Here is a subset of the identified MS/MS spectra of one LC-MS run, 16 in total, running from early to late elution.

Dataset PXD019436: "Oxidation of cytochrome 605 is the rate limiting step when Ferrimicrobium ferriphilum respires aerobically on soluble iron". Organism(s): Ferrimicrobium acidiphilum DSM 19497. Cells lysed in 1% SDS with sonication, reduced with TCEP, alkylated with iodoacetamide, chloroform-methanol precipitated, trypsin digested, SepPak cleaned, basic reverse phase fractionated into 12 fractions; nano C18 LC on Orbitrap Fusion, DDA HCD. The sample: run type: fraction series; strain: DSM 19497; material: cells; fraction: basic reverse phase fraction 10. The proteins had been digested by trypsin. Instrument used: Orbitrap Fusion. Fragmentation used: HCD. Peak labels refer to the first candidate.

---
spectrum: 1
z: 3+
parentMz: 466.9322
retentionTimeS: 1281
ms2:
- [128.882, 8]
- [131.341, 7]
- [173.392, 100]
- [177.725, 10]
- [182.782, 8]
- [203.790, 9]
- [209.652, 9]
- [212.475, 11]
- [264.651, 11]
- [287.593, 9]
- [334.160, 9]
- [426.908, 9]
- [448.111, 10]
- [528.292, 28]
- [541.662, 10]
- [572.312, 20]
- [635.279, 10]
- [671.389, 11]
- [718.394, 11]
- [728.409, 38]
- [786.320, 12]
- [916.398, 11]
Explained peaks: y4++ (264.651) | y4 (528.292) | b5 (572.312) | b6 (671.389) | y6 (728.409)
Interpretation: SRLNTVLSPQQR [0.90]
Monoisotopic mass: 1397.7739 Da
Mass error: +0.6 ppm
Neutral mass: 1397.775 Da

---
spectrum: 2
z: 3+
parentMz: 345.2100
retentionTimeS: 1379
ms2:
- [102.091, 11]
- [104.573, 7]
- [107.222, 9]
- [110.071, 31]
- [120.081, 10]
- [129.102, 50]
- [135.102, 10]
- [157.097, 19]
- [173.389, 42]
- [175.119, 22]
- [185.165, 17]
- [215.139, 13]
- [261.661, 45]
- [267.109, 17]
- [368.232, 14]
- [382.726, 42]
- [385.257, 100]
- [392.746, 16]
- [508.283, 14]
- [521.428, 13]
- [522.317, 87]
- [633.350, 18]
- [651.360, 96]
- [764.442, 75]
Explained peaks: imm H (110.071) | internal GV-CO (129.102) | internal GV (157.097) | y1 (175.119) | y4++ (261.661) | internal EH (267.109) | y3-NH3 (368.232) | y6++ (382.726) | y3 (385.257) | y4 (522.317) | y5-H2O (633.350) | y5 (651.360) | y6 (764.442)
Interpretation: LGVIEHPLR [0.99]
Monoisotopic mass: 1032.6080 Da
Mass error: +0.2 ppm
Neutral mass: 1032.608 Da

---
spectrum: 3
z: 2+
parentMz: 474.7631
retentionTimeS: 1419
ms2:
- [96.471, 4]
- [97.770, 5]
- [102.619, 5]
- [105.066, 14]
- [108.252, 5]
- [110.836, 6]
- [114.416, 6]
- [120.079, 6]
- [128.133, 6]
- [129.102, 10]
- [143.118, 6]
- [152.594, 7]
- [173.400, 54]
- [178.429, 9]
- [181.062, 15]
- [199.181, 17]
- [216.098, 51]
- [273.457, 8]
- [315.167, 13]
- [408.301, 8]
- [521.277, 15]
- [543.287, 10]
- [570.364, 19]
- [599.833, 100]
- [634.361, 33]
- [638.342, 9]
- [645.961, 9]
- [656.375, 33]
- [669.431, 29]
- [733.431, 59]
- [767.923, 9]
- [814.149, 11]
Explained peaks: y1-H2O (129.102) | b2 (216.098) | b3 (315.167) | y4 (521.277) | y5-CH4SO (570.364) | y5 (634.361) | y6-CH4SO (669.431) | y6 (733.431)
Interpretation: SQVLNLM(ox)K [0.90]
Monoisotopic mass: 947.5110 Da
Mass error: +0.7 ppm
Neutral mass: 947.512 Da

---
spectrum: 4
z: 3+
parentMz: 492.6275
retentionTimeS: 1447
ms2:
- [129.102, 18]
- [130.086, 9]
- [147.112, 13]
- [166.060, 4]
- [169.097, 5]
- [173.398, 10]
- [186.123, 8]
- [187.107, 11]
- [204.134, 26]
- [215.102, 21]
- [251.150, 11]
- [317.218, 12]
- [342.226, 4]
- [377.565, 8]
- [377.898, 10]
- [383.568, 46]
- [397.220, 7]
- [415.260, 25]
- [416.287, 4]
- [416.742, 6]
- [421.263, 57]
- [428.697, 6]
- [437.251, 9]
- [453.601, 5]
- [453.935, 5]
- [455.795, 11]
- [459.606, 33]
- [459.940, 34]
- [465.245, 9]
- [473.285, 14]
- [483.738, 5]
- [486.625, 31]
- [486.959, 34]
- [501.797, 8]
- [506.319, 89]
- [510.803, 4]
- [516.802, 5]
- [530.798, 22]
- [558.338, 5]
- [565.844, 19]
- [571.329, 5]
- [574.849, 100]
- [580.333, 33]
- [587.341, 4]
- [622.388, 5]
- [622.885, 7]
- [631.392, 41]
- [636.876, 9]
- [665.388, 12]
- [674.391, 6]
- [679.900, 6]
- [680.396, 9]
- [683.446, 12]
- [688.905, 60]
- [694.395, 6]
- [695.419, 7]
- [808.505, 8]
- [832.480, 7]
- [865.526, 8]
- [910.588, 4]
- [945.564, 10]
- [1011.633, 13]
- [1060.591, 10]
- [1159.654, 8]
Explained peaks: y1-H2O (129.102) | y1-NH3 (130.086) | y1 (147.112) | y2-H2O (186.123) | a2 (187.107) | y2 (204.134) | b2 (215.102) | internal IH (251.150) | y3 (317.218) | y7++ (342.226) | y11+++ (383.568) | b7++ (397.220) | y4 (416.287) | y12+++ (421.263) | a4 (437.251) | y9++ (455.795) | y13+++ (459.606) | y13+++ isotope (459.940) | b4 (465.245) | precursor-H2O+++ (486.625) | precursor-H2O+++ isotope (486.959) | y10++ (506.319) | b10++ (530.798) | y11-H2O++ (565.844) | b11-H2O++ (571.329) | y11++ (574.849) | b11++ (580.333) | y12-H2O++ (622.388) | y12-H2O++ isotope (622.885) | y12++ (631.392) | b12++ (636.876) | b13++ (665.388) | y13-H2O++ (679.900) | y13-NH3++ (680.396) | y7 (683.446) | y13++ (688.905) | y9 (910.588) | y10 (1011.633) | b10 (1060.591) | b11 (1159.654)
Interpretation: VDIHTARPGIVIGK [0.99]
Monoisotopic mass: 1474.8620 Da
Mass error: -0.9 ppm
Neutral mass: 1474.861 Da

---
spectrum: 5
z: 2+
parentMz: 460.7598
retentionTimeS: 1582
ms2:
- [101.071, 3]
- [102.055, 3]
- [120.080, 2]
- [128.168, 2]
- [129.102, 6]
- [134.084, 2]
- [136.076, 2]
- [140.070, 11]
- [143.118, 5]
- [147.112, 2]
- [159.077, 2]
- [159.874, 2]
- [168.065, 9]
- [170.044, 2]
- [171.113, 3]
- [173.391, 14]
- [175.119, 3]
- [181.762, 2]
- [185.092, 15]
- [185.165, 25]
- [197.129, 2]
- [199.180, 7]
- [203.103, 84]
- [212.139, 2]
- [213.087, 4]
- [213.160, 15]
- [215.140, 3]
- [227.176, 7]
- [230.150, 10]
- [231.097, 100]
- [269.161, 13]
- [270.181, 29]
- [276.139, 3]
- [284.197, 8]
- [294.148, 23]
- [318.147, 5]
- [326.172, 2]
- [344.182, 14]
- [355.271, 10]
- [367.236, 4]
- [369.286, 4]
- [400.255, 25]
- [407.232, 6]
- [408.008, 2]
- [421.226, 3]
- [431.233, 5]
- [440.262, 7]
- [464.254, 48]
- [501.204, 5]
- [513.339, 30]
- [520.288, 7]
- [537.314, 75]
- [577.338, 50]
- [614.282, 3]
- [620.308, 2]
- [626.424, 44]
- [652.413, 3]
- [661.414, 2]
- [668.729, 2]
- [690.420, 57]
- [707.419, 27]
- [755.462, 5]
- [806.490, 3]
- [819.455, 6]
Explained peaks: imm E (102.055) | y1-H2O (129.102) | internal LG-CO (143.118) | y1 (147.112) | internal LG (171.113) | internal IL-CO (199.180) | a2 (203.103) | b2-H2O (213.087) | internal IL (227.176) | y2-CH4SO (230.150) | b2 (231.097) | y2-H2O (276.139) | internal ILG (284.197) | y2 (294.148) | internal GLM(ox) (318.147) | b3-H2O (326.172) | b3 (344.182) | y4-CH4SO (400.255) | y3 (407.232) | internal LGLM(ox) (431.233) | y4 (464.254) | y5-CH4SO (513.339) | y5 (577.338) | y6-CH4SO (626.424) | y6 (690.420) | y7-CH4SO (755.462)
Interpretation: TEILGLM(ox)K [0.99]
Monoisotopic mass: 919.5049 Da
Mass error: +0.2 ppm
Neutral mass: 919.505 Da

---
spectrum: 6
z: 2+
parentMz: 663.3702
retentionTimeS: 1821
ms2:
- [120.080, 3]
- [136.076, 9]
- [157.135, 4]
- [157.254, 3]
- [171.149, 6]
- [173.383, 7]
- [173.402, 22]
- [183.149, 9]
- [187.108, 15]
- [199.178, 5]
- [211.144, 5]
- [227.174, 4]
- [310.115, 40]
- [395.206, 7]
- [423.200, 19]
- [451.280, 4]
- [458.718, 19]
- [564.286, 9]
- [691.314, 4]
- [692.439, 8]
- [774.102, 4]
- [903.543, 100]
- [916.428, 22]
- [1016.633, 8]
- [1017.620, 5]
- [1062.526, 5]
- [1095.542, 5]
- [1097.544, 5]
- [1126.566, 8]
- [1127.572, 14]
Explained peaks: internal LP-CO (183.149) | internal LP (211.144) | b3 (310.115) | a4 (395.206) | b4 (423.200) | y6 (692.439) | y8 (903.543) | y9 (1016.633)
Interpretation: DGHLPNPLPIPR [0.90]
Monoisotopic mass: 1324.7252 Da
Mass error: +0.5 ppm
Neutral mass: 1324.726 Da

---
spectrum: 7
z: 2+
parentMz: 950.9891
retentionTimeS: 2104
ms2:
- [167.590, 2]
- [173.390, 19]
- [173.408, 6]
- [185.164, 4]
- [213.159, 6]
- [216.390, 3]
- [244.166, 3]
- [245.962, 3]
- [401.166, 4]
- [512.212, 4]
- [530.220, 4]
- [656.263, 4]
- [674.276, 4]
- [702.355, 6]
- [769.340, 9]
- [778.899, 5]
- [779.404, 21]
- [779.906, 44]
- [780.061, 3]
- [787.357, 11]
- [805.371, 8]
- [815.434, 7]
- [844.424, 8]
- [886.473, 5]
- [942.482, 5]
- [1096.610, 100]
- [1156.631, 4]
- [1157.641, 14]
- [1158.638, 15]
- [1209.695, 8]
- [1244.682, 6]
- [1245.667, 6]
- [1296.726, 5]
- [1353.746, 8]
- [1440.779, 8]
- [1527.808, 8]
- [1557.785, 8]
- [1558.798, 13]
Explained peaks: b6-H2O (530.220) | b8-H2O (674.276) | y8 (702.355) | b9-H2O (787.357) | b9 (805.371) | y9 (815.434) | y10 (886.473) | precursor-NH3++ (942.482) | y12 (1096.610) | y13 (1209.695) | y14 (1296.726) | y15 (1353.746) | y16 (1440.779) | y17 (1527.808)
Interpretation: TGNTSSGSIPLALADAAAAGR [0.90]
Monoisotopic mass: 1899.9650 Da
Mass error: -0.7 ppm
Neutral mass: 1899.964 Da

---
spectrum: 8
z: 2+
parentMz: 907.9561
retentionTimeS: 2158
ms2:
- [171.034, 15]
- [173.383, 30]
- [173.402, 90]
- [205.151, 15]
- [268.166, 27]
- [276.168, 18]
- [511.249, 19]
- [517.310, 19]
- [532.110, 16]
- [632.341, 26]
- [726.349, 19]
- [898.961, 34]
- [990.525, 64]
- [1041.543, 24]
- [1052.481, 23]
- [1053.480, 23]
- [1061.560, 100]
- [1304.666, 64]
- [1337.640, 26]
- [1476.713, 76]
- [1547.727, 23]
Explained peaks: b3 (268.166) | y2 (276.168) | b6 (511.249) | y5 (517.310) | y6 (632.341) | precursor-H2O++ (898.961) | y10 (990.525) | b12-H2O (1052.481) | b12-H2O isotope (1053.480) | y11 (1061.560) | y13 (1304.666) | y15 (1476.713)
Interpretation: GPLAGDGWAGSTIDGALTR [0.90]
Monoisotopic mass: 1813.8959 Da
Mass error: +1.0 ppm
Neutral mass: 1813.898 Da

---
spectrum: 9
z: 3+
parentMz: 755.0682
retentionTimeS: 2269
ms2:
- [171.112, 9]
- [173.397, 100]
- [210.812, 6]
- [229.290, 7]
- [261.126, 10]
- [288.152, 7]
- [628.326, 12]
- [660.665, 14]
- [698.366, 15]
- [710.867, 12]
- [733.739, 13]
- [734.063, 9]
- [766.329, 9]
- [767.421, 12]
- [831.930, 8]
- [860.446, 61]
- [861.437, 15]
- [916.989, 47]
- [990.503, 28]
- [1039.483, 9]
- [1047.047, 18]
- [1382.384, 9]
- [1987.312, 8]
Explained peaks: b2 (171.112) | internal LM(ox) (261.126) | y19+++ (698.366) | y13++ (710.867) | precursor-CH4SO+++ (733.739) | y14++ (767.421) | y15++ (831.930) | y16++ (860.446) | y17++ (916.989) | y18++ (990.503) | y19++ (1047.047)
Interpretation: AVLM(ox)IGEIGGEEEEKAALFIK [0.90]
Monoisotopic mass: 2262.1817 Da
Mass error: +0.5 ppm
Neutral mass: 2262.183 Da

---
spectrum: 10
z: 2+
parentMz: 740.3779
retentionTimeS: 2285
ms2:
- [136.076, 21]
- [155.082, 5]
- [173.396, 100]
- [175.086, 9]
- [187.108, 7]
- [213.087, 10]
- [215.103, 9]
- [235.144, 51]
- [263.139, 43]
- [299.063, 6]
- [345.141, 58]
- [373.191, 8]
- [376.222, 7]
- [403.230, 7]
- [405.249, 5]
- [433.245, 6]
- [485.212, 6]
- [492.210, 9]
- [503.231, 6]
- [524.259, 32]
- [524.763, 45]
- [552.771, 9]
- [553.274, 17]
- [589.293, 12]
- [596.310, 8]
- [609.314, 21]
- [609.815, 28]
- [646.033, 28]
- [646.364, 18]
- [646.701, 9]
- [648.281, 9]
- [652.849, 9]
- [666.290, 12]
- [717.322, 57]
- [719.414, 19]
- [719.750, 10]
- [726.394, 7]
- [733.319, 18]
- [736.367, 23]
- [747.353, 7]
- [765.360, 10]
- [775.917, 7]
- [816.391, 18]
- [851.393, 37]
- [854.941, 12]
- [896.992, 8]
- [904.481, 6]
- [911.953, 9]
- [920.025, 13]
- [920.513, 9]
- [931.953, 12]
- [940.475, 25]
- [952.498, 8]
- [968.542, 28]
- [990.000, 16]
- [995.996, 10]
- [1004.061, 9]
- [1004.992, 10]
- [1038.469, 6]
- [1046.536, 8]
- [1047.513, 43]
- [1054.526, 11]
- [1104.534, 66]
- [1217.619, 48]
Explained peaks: imm Y (136.076) | a2 (235.144) | b2 (263.139) | b3 (376.222) | y3 (403.230) | a4 (405.249) | b4 (433.245) | y9++ (524.259) | y10++ (552.771) | y5 (589.293) | y11++ (609.314) | y11++ isotope (609.815) | y6 (736.367) | y7 (851.393) | y9 (1047.513) | y10 (1104.534) | y11 (1217.619)
Interpretation: YVLGPVDFADVER [0.99]
Monoisotopic mass: 1478.7405 Da
Mass error: +0.5 ppm
Neutral mass: 1478.741 Da

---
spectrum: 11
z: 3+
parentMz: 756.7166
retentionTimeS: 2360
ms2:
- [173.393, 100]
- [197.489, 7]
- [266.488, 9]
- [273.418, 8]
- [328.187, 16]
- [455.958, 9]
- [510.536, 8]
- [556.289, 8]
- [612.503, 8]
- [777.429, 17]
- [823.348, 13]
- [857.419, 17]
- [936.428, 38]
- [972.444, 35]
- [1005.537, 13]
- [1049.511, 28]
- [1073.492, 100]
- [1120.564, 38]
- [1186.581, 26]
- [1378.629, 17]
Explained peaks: y6 (777.429) | b6 (823.348) | b7 (936.428) | y8 (1005.537) | b8 (1049.511) | y9 (1120.564) | b11 (1378.629)
Interpretation: YREC(cam)DVLLVDDIQFLQNK [0.90]
Monoisotopic mass: 2267.1256 Da
Mass error: +1.0 ppm
Neutral mass: 2267.128 Da
Looks chimeric with: VDLITDTAEAFYR (2+), giving b3 (328.187) | y4 (556.289) | y7 (857.419) | y8 (972.444) | y9 (1073.492) | y10 (1186.581)

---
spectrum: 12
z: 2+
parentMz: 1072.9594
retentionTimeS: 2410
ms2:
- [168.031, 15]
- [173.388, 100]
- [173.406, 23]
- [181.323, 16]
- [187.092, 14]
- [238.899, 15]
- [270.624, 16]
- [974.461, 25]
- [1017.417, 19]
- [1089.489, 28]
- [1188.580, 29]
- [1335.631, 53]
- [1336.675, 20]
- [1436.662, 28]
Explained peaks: y7 (974.461) | y8 (1089.489) | y9 (1188.580) | y10 (1335.631) | y11 (1436.662)
Interpretation: ETDTM(ox)DTFVDSSWYYLR [0.90]
Monoisotopic mass: 2143.9045 Da
Mass error: -0.1 ppm
Neutral mass: 2143.904 Da

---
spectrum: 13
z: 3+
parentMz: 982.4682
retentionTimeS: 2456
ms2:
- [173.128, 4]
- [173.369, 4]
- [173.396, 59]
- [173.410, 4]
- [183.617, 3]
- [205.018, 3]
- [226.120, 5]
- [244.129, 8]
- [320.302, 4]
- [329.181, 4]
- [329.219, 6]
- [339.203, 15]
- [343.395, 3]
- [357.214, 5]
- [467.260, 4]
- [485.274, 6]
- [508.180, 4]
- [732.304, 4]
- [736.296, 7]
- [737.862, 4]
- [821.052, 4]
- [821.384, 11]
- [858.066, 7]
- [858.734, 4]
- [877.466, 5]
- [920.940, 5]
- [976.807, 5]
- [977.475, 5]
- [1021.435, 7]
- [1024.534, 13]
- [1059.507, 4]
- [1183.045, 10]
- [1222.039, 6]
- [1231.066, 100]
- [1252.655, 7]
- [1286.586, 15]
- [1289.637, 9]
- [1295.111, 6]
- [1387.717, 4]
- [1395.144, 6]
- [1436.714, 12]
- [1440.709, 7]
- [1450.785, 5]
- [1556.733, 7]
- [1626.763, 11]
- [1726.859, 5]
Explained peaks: b3-H2O (226.120) | b3 (244.129) | internal SLQ (329.181) | a4 (329.219) | b4-H2O (339.203) | b4 (357.214) | b5-H2O (467.260) | b5 (485.274) | internal PSC(cam)YLD (736.296) | y8 (877.466) | y17++ (920.940) | precursor-NH3+++ (976.807) | y18++ (977.475) | y9 (1024.534) | y22++ (1231.066) | y11 (1252.655) | y23-NH3++ (1286.586) | y23++ (1295.111) | y25++ (1395.144) | y13 (1440.709) | y15 (1626.763)
Interpretation: GVSLQPSC(cam)YLDVADGMEVFTESDAVKK [0.90]
Monoisotopic mass: 2944.3834 Da
Mass error: -0.2 ppm
Neutral mass: 2944.383 Da

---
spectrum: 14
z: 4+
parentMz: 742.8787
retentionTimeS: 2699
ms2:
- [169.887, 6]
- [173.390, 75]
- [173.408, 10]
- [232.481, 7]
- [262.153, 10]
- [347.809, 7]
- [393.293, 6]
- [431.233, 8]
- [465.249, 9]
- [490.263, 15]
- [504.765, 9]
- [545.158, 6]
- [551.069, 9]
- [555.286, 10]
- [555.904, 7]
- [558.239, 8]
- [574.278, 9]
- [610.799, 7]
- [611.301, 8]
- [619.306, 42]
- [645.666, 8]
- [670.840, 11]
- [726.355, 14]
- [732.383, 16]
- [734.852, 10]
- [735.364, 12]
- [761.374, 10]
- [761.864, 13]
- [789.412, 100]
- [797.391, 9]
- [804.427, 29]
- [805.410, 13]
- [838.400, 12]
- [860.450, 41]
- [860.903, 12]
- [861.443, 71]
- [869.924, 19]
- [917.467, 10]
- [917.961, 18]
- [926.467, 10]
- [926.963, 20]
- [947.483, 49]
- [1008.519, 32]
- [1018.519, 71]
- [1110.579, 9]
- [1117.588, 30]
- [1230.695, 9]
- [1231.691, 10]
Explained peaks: y2 (262.153) | b8++ (431.233) | b4 (465.249) | y4 (490.263) | b9++ (504.765) | b10++ (555.286) | b11-H2O++ (610.799) | b11-H2O++ isotope (611.301) | y5 (619.306) | y6 (732.383) | b13++ (734.852) | b14-H2O++ (761.374) | y7 (789.412) | b7 (804.427) | y8 (860.450) | b8 (861.443) | b16++ (869.924) | b17-H2O++ (917.467) | b17++ (926.467) | b17++ isotope (926.963) | y9 (947.483) | b9 (1008.519) | y10 (1018.519) | y11 (1117.588)
Interpretation: VHIDPLEGFTETEAAQLVASAGIEEVSR [0.99]
Monoisotopic mass: 2967.4825 Da
Mass error: +1.1 ppm
Neutral mass: 2967.486 Da

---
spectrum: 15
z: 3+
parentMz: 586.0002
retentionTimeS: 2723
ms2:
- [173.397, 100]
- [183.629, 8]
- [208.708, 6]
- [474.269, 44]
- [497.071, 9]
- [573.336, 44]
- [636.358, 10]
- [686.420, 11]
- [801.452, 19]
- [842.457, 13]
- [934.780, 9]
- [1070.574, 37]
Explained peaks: y4 (474.269) | y5 (573.336) | y6 (686.420) | y7 (801.452) | b8 (842.457) | b10 (1070.574)
Interpretation: AKLETLADLDIVGEIR [0.90]
Monoisotopic mass: 1754.9778 Da
Mass error: +0.5 ppm
Neutral mass: 1754.979 Da

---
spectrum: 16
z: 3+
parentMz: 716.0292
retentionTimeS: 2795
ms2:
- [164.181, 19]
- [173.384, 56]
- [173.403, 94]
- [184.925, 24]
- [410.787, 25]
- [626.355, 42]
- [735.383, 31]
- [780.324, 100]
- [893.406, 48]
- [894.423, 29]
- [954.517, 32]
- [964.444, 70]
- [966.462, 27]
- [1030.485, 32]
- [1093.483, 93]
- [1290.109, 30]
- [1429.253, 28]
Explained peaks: b6 (626.355) | y6 (780.324) | y7 (893.406) | b9 (954.517) | y8 (964.444) | y9 (1093.483)
Interpretation: QALAEIISQVEALDM(ox)DEVR [0.90]
Monoisotopic mass: 2145.0623 Da
Mass error: +1.6 ppm
Neutral mass: 2145.066 Da